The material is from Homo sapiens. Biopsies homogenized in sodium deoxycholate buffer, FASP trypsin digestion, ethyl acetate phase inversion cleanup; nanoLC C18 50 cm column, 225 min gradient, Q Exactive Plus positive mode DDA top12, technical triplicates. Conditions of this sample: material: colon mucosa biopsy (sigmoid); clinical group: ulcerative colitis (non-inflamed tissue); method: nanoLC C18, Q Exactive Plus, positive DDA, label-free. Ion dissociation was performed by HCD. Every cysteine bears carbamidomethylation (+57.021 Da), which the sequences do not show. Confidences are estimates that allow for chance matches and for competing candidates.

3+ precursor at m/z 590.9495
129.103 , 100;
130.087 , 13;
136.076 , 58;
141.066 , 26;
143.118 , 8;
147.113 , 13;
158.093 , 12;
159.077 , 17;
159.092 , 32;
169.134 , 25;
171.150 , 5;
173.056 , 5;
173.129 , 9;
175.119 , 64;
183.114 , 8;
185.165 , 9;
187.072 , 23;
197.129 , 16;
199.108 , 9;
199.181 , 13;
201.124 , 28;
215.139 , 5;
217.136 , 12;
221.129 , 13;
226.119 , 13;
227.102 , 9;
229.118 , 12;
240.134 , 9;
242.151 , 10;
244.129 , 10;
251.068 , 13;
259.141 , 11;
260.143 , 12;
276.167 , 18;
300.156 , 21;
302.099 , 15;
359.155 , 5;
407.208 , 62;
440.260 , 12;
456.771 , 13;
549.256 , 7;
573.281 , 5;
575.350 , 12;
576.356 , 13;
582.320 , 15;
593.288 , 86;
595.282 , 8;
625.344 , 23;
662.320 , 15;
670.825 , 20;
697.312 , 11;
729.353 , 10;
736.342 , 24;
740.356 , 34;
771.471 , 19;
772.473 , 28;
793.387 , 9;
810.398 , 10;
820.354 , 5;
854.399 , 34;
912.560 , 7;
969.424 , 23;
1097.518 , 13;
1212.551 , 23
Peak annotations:
175.119 y1+
276.167 y2+
407.208 y3+
593.288 y4+
740.356 y5+
854.399 y6+
969.424 y7+
1097.518 y8+
1212.551 y9+
670.825 y10++
736.342 y11++
187.072 b2+
300.156 b3+
158.093 y1-NH3+
259.141 y2-NH3+
159.077 a2+
201.124 int DI-CO
229.118 int DI
244.129 int KD
260.143 int MK
359.155 int DKD
159.092 immonium W
Candidates, best first: {"ADIMKDKDNFWMTR": 0.99}
Elemental formula: C77H119N21O23S2
Monoisotopic mass: 1769.8229 Da
Precursor mass error: +2.1 ppm
Matched intensity: 48%
Taxon: Homo sapiens
Precursor neutral mass: 1769.827 Da